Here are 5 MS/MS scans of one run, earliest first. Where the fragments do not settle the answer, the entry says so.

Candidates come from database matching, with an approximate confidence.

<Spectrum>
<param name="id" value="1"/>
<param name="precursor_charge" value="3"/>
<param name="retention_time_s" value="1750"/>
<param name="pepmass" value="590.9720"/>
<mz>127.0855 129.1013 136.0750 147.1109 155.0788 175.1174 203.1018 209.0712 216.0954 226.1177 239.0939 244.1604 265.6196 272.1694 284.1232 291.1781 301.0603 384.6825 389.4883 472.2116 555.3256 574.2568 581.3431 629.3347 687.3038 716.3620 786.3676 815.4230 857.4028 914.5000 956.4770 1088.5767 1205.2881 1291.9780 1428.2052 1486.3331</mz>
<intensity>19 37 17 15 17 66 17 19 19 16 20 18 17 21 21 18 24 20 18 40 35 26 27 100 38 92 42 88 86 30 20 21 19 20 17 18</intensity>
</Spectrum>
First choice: AREN(deam)GGTVAVVSPNAATR
Confidence: 0.85
Close rivals: other, probability 0.15
Mods: deamidation on N4
Share of listed intensity explained: 56%
Protein's organism: Nitrospira moscoviensis
Assignments: {"629.3347": "y6+", "716.3620": "y7+", "815.4230": "y8+", "857.4028": "b9+", "175.1174": "y1+", "786.3676": "b8+", "472.2116": "b4+", "687.3038": "b7+", "914.5000": "y9+", "384.6825": "b8-H2O++", "956.4770": "b10+", "216.0954": "internal GGT"}

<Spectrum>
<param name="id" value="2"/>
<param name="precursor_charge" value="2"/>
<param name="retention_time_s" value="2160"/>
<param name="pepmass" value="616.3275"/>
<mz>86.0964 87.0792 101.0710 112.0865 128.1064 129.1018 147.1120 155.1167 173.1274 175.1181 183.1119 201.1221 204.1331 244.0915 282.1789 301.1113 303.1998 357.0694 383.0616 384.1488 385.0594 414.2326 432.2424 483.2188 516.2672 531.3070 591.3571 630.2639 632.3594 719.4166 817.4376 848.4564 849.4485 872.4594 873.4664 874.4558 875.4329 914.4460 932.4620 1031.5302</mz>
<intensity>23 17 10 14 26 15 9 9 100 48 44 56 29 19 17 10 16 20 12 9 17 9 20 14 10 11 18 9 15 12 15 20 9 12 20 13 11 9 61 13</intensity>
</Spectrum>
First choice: VTVN(deam)GQTVEVGK
Confidence: 0.99
Mods: deamidation on N4
Share of listed intensity explained: 57%
Protein's organism: Nitrospira moscoviensis
Assignments: {"173.1274": "a2+", "932.4620": "y9+", "201.1221": "b2+", "183.1119": "b2-H2O+", "204.1331": "y2+", "432.2424": "y4+", "282.1789": "b3-H2O+", "303.1998": "y3+", "632.3594": "y6+", "817.4376": "y8+", "129.1018": "y1-H2O+", "1031.5302": "y10+", "531.3070": "y5+", "101.0710": "Imm-Q", "301.1113": "internal N(deam)GQ", "516.2672": "y10++", "914.4460": "y9-H2O+", "414.2326": "y4-H2O+", "147.1120": "y1+"}

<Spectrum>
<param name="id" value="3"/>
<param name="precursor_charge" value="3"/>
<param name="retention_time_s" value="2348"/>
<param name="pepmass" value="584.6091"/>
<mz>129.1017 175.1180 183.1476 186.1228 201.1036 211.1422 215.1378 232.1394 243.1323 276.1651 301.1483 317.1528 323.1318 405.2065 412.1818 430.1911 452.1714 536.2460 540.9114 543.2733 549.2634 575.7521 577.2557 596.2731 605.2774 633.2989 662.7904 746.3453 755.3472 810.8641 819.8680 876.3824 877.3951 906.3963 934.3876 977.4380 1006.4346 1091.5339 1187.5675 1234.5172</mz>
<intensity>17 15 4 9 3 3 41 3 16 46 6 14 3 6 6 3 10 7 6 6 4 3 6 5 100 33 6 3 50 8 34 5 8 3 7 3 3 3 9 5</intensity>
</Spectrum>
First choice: IEGKDPLTGGEPMETR and a sodium ion in place of a proton (+21.982 Da), position not fixed by the fragments
Confidence: 0.90
Assignments: {"755.3472": "y14++", "276.1651": "y2+", "215.1378": "a2+", "819.8680": "y15++", "633.2989": "y5+", "243.1323": "b2+", "175.1180": "y1+", "317.1528": "y5++", "452.1714": "internal EGKD(na)", "186.1228": "internal GK", "1187.5675": "y11+", "810.8641": "y15-H2O++", "536.2460": "y4+", "405.2065": "y3+", "662.7904": "y12++", "876.3824": "y8+", "183.1476": "internal PL-CO", "746.3453": "y14-H2O++", "323.1318": "internal GKD(na)", "977.4380": "y9+", "211.1422": "internal PL"}

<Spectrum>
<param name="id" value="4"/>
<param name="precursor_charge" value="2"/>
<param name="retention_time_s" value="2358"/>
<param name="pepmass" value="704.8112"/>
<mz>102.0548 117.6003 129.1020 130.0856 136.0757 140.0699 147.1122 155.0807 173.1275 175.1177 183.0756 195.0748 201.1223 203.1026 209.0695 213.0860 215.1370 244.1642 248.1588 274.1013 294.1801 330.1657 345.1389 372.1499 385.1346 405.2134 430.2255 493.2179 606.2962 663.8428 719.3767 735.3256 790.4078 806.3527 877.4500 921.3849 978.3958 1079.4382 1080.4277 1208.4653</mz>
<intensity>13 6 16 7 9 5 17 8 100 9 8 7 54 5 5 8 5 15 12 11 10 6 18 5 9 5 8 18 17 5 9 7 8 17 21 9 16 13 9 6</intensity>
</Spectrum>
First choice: SLETGDAN(-nh3)DTQFK
Confidence: 0.45
Close rivals: SLETGDANDTQ(-nh3)FK, probability 0.30; other, probability 0.25
The site of the modification is ambiguous.
Assignments, taking the likeliest candidate: {"173.1275": "a2+", "201.1223": "b2+", "345.1389": "internal DTQ", "147.1122": "y1+", "806.3527": "y7+", "129.1020": "y1-H2O+", "102.0548": "Imm-E", "274.1013": "internal TGD", "294.1801": "y2+", "385.1346": "internal AN(-nh3)DT", "921.3849": "y8+", "735.3256": "y6+", "130.0856": "y1-NH3+", "330.1657": "b3+", "405.2134": "y3-NH3+"}

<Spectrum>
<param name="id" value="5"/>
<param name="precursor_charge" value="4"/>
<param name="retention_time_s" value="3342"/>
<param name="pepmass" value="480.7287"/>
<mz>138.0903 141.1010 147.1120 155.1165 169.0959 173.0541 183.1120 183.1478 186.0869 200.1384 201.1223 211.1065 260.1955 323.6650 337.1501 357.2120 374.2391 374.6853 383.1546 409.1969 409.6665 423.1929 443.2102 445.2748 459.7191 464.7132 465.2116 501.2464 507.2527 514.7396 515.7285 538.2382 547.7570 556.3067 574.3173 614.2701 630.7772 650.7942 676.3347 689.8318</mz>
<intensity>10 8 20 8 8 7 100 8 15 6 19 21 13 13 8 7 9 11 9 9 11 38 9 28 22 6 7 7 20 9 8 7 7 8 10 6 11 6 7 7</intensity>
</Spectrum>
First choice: EVGDPATGVPIGNTEANLK and a calcium ion in place of two protons (+37.947 Da), position not fixed by the fragments
Confidence: 0.40
Close rivals: other, probability 0.60
Assignments: {"445.2748": "y4+", "211.1065": "b2-H2O+", "147.1120": "y1+", "201.1223": "a2+", "260.1955": "y2+", "374.2391": "y3+", "383.1546": "b4-H2O+", "676.3347": "y13++", "357.2120": "y3-NH3+", "547.7570": "y10++"}

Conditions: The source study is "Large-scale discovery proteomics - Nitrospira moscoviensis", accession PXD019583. The sample was sourced from Nitrospira moscoviensis. Experimental condition: run type: fraction series; strain: M-1; genome: NZ_CP011801.1; material: cells; medium: NOB mineral salts medium with nitrite; setting: membrane bioreactor, steady state; extract: soluble protein fraction, high pH reversed-phase fractionated; fraction: high pH fraction 2. Protease for the digest: trypsin. Instrument: Q Exactive.